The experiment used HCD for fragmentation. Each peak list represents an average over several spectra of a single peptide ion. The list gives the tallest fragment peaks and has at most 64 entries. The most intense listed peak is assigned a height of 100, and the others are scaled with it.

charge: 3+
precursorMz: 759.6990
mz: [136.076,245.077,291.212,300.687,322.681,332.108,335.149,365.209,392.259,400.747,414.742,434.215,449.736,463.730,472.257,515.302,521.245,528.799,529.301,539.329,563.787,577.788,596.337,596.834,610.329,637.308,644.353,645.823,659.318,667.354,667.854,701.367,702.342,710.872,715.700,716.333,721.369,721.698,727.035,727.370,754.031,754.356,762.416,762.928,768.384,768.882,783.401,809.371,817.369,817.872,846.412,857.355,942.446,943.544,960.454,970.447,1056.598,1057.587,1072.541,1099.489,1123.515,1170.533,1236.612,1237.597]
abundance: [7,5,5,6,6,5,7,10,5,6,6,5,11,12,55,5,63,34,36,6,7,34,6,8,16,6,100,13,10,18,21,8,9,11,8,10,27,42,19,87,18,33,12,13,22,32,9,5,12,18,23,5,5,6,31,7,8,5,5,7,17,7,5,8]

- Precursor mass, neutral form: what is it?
  The neutral mass is 2276.075 Da, from (m/z − 1.00728) × 3.

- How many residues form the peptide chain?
  16 amino acid residues.

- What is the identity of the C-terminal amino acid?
  That is arginine (R).

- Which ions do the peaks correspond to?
  y2 +C[+57.0215]R 335.15
y3 +V 434.22
y5 +PL 644.35
y5(2+) 322.68
y7 +SD 846.41
y8 +N 960.45
y9 +Y 1123.52
b5(2+) 463.73
b6(2+) +D 521.25
b7(2+) +L 577.79
b8(2+) +Y 659.32
b9(2+) +N 716.33
b11(2+) +SD 817.37
y8-H2O 942.45
b3-H3PO4(2+) 300.69
b4-H2O 809.37
b4-H3PO4(2+) 365.21
b5-H3PO4(2+) 414.74
b6-H3PO4(2+) 472.26
b7-H3PO4 1056.60
b7-H3PO4(2+) 528.80
b8-H3PO4(2+) 610.33
b9-H3PO4(2+) 667.35
b10-H3PO4(2+) 710.87
b11-H3PO4(2+) 768.38
p-H3PO4(3+) 727.04
imm(Y) 136.08
b7-H3PO4(2+) M+1 529.30
b9-H3PO4(2+) M+1 667.85
b11-H3PO4(2+) M+1 768.88
b11(2+) M+1 817.87
b7-H3PO4 M+1 1057.59

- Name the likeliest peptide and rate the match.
  [+144.1021]-NK[+144.1021]S[+79.9663]EVDLYNSDPLVC[+57.0215]R (very high)